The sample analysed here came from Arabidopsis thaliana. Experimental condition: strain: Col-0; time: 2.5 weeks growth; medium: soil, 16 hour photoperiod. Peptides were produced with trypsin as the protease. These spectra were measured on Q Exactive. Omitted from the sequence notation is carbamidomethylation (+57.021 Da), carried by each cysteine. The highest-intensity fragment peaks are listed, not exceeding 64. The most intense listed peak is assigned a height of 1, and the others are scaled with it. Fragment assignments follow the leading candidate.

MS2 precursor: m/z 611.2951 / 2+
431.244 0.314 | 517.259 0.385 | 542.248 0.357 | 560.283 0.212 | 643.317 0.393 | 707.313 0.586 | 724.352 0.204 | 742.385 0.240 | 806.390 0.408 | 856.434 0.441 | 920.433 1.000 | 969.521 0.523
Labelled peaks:
| m/z | ion |
|---|---|
| 431.244 | y3 +HFK |
| 560.283 | y4 +E |
| 707.313 | y5 +M[+15.9949] |
| 806.390 | y6 +V |
| 920.433 | y7 +N |
| 517.259 | y8^2 +L |
| 643.317 | y5-CH4SO |
| 742.385 | y6-CH4SO |
| 856.434 | y7-CH4SO |
| 969.521 | y8-CH4SO |
Top candidate: GMLNVM[+15.9949]EHFK, probability 0.99
Modified residues: oxidation on M6
Matched intensity: 89%